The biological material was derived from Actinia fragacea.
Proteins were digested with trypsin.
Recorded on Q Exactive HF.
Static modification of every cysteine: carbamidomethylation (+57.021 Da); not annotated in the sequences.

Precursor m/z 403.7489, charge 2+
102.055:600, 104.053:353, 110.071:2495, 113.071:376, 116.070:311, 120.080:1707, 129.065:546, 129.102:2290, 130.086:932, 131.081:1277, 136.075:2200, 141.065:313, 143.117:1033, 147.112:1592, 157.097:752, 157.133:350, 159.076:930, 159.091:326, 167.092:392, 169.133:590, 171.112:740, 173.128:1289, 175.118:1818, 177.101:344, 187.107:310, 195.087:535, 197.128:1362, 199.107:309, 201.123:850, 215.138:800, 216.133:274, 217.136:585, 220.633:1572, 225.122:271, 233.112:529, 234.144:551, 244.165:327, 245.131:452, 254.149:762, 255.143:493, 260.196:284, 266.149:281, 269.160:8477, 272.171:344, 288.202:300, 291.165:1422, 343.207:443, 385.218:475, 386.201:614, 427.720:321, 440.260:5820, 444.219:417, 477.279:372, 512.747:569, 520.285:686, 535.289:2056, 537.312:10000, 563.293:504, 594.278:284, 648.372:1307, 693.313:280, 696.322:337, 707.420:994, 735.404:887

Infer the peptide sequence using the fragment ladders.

Precursor record: m/z 403.7489 | charge 2+ | neutral mass 805.483 Da.

y ions: C-terminus first, starting mass water plus a proton (19.018):
y1 175.118: +156.100 = R
y2 272.171: +97.053 = P
y3 343.207: +71.036 = A
y4 440.260: +97.053 = P
y5 537.312: +97.052 = P
y7 707.420: +170.108 = tentatively A + V, or G + L/I, order unknown
From the last y ion up to MH+: 99.07 = V

Sequence with mass gaps: V[170.108 Da]PPAPR.

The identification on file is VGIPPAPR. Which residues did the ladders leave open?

- GI: calculated 170.106, observed 170.108
Peptide mass: 805.481 Da (calculated).

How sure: almost certain, 99%
Annotation:
a2: 129.102
internal GI-28: 143.117
b2: 157.097
internal GI: 171.112
y1: 175.118
y4^2: 220.633
y2-17: 255.143
internal PPA: 266.149
y5^2: 269.160
y2: 272.171
y3: 343.207
y4: 440.260
y5-17: 520.285
y5: 537.312
y7: 707.420